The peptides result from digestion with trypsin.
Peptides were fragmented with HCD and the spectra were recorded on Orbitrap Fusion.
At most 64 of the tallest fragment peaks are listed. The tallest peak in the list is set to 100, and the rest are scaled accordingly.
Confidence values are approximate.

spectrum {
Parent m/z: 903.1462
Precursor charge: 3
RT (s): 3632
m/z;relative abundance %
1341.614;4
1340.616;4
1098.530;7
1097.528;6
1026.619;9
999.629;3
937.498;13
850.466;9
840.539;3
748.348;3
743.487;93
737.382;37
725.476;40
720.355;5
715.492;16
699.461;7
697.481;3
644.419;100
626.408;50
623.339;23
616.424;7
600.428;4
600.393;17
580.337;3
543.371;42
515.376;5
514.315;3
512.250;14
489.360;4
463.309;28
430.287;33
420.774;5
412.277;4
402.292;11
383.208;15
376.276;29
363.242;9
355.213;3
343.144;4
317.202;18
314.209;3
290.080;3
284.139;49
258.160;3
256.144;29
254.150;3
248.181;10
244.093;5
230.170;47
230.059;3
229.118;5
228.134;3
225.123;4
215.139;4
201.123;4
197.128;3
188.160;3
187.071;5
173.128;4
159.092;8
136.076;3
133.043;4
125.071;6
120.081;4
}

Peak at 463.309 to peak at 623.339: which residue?
The gap amounts to 160.030; the matching residue is cysteine (C) with carbamidomethylation at residue mass 160.031.

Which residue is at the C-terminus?
Lysine (K)

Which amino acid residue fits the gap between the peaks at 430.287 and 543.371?
A residue mass of 113.084, that of leucine or isoleucine (L/I), matches the observed gap of 113.084.

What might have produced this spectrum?
(+229.16)-SILTVPWVELGGEC(+57.02)SINC(+57.02)SK(+229.16)
Estimated confidence: very high

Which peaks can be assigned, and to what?
y1 +K(+229.16) = 376.276, y2 +S = 463.309, y3 +C(+57.02) = 623.339, y4 +N = 737.382, y5 +I = 850.466, y6 +S = 937.498, y7 +C(+57.02) = 1097.528, y10 +GGE = 1340.616, b1 +(+229.16)-S = 317.202, b2 +I = 430.287, b3 +L = 543.371, b4 +T = 644.419, b5 +V = 743.487, b6 +P = 840.539, b7 +W = 1026.619, y4-NH3 = 720.355, b2-H2O = 412.277, b4-H2O = 626.408, b5-H2O = 725.476, a2 = 402.292, a3 = 515.376, a4 = 616.424, a5 = 715.492, internal-TV-CO = 173.128, internal-GE = 187.071, internal-VP = 197.128, internal-TV = 201.123, internal-LT = 215.139, internal-IN = 228.134, internal-VE = 229.118, internal-GGE = 244.093, internal-PW-CO = 256.144, internal-PW = 284.139, internal-EC(+57.02) = 290.080, internal-LTV = 314.209, internal-VPW = 383.208, internal-PWVE = 512.250, imm. C(cam) = 133.043, imm. W = 159.092, intact tag = 230.170, y7 M+1 = 1098.530, y10 M+1 = 1341.614

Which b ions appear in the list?
b1, b2, b3, b4, b5, b6 and b7.